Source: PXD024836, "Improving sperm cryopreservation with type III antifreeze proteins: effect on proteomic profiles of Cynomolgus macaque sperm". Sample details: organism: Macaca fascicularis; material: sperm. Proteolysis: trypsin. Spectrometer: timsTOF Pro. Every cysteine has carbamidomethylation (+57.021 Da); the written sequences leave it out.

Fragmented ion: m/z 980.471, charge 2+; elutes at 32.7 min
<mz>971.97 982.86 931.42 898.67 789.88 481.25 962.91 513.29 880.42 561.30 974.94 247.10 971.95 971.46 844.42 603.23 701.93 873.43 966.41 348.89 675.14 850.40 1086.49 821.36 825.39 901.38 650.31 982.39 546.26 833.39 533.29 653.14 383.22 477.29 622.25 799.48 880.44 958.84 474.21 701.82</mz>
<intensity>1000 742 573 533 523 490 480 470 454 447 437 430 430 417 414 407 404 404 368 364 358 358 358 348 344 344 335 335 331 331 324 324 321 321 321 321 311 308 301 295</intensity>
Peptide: KSTGYETLMVTSEDGITK [low]
Peaks accounted for: 533.29: y5+, 833.39: y8-NH3+, 850.40: y8+, 880.44: b8+, 971.46: prec-H2O++, 971.97: prec-NH3++